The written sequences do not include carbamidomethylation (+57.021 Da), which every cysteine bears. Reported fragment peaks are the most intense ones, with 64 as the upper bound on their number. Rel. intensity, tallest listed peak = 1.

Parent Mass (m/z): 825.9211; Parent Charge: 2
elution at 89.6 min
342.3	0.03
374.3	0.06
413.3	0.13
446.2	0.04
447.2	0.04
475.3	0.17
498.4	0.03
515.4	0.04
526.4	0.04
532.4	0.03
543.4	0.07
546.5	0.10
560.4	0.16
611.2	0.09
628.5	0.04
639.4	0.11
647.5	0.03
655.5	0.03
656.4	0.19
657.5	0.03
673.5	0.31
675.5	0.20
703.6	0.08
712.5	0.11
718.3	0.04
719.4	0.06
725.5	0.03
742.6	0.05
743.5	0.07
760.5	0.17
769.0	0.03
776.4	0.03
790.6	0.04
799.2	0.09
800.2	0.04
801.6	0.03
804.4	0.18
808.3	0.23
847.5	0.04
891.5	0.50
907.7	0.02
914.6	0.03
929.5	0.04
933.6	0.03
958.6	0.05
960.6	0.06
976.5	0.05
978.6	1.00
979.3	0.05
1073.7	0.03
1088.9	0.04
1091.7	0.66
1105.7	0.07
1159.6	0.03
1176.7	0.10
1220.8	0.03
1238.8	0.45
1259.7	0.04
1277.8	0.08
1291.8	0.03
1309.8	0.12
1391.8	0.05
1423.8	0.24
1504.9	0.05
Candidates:
  NINAFLSSEEATNLK - 99%
Formula: C71H115N19O26
Monoisotopic mass: 1649.8261 Da
Bonds covered: 14 of 14
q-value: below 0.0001
Measured neutral mass: 1649.828 Da
Ion assignments:
* 342.3 = b3+
* 374.3 = y3+
* 413.3 = b4+
* 475.3 = y4+
* 532.4 = a5+
* 543.4 = b5-NH3+
* 546.5 = y5+ or y10++
* 560.4 = b5+
* 611.2 = y11-H2O++
* 656.4 = b6-NH3+
* 673.5 = b6+
* 675.5 = y6+
* 712.5 = y13++
* 742.6 = b7-H2O+
* 743.5 = b7-NH3+
* 760.5 = b7+
* 769.0 = y14++
* 804.4 = y7+
* 847.5 = b8+
* 891.5 = y8+
* 958.6 = b9-H2O+
* 960.6 = y9-H2O+
* 976.5 = b9+
* 978.6 = y9+
* 1073.7 = y10-H2O+
* 1091.7 = y10+
* 1105.7 = b10+
* 1159.6 = b11-NH3+
* 1176.7 = b11+
* 1220.8 = y11-H2O+
* 1238.8 = y11+
* 1259.7 = b12-H2O+
* 1277.8 = b12+
* 1291.8 = y12-H2O+
* 1309.8 = y12+
* 1391.8 = b13+
* 1423.8 = y13+
* 1504.9 = b14+

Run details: The origin of the sample is Staphylococcus aureus subsp. aureus str. Newman. Cleavage enzyme: trypsin. MS2 fragmentation method: CID. Fragments were measured at unit resolution, so match them within 0.5 m/z.